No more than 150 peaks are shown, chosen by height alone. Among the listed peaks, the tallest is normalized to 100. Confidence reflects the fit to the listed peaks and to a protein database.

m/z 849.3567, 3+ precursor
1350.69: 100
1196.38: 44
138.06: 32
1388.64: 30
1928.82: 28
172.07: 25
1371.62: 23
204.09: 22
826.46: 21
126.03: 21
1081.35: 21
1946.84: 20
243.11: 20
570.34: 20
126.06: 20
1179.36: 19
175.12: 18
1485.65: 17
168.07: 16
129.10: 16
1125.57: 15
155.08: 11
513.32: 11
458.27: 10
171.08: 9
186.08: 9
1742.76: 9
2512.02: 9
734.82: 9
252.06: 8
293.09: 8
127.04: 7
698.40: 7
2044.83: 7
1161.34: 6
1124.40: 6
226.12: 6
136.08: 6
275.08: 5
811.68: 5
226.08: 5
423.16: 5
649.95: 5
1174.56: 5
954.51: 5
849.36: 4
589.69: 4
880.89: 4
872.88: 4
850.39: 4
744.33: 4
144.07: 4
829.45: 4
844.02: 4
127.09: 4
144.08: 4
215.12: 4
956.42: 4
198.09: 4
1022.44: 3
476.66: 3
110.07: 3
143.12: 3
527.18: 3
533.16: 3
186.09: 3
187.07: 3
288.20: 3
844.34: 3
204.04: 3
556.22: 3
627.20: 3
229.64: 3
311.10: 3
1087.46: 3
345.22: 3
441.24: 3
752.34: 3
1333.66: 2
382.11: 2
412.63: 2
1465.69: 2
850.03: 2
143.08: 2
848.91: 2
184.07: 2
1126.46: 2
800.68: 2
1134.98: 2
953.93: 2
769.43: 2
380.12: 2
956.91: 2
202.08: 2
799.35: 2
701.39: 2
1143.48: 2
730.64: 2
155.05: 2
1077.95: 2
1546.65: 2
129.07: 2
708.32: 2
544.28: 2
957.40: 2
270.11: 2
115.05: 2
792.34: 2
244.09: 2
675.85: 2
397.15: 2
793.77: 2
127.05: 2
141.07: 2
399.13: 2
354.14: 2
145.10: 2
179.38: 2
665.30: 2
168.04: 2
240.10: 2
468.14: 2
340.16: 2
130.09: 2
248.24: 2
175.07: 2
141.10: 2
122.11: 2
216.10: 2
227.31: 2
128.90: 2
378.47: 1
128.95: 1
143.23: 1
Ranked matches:
1. NGANGADGEAGEDGPAGNQGAQGPAGLR plus a calcium ion in place of two protons (+37.947 Da), site not determined (0.90)
Annotated peaks:
175.12: y1
288.20: y2
345.22: y3
513.32: y5
570.34: y6
698.40: y7
769.43: y8
826.46: y9
954.51: y10
1125.57: y12
1350.69: y15
675.85: y15(2+)
1946.84: y21
792.34: y26(3+)
172.07: b2
243.11: b3
1081.35: b12
1196.38: b13
1333.66: y15-NH3
1928.82: y21-H2O
2044.83: y22-NH3
1143.48: y25-H2O(2+)
155.05: b2-NH3
226.08: b3-NH3
397.15: b5-NH3
1179.36: b13-NH3
144.08: a2
215.12: a3
849.36: precursor(3+)
127.09: int. GP-CO
129.07: int. GA
155.08: int. GP
186.09: int. AN
187.07: int. AD
226.12: int. GPA
244.09: int. GAD
270.11: int. DGP
340.16: int. PAGN

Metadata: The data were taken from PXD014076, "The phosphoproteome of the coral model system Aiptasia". The sample comes from Exaiptasia diaphana. The sample: material: whole anemones; extract: TiO2 phosphopeptide enrichment after high pH fractionation. Proteolysis was carried out with trypsin. Fragment m/z values are singly charged equivalents where a charge could be assigned, and as recorded otherwise.